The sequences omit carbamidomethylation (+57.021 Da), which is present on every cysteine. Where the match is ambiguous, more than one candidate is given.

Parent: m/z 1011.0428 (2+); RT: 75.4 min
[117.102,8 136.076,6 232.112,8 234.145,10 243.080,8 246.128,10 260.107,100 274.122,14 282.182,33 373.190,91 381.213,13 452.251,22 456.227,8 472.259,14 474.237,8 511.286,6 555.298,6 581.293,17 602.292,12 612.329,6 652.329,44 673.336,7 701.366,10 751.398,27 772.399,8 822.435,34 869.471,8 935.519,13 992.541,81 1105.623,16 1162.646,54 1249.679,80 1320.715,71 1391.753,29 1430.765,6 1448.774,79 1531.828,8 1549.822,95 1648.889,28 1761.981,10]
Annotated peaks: a2 at 232.112; y2 at 234.145; internal CI-28 at 246.128; b2 at 260.107; internal CI at 274.122; b3 at 373.190; y3 at 381.213; y4 at 452.251; b4 at 472.259; internal CIVT at 474.237; b5-18 at 555.298; y5 at 581.293; y6 at 652.329; b7 at 701.366; y7 at 751.398; b8 at 772.399; y8 at 822.435; y9 at 935.519; y10 at 992.541; y11 at 1105.623; y12 at 1162.646; y13 at 1249.679; y14 at 1320.715; y15 at 1391.753; y16-18 at 1430.765; y16 at 1448.774; y17 at 1549.822; y18 at 1648.889; y19 at 1761.981
Likeliest peptide: VCIVTGAASGIGLAVAEAFSK
Chance of being right: 99%
Alternative assignments: n/a
Modified residues: only the fixed ones; Explained intensity: 90%; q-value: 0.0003; Measured neutral mass: 2020.071 Da; Order not shown by the fragments: V1-C2, S20-K21

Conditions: Cleaved with trypsin. Instrument for these spectra: Orbitrap Exploris 480.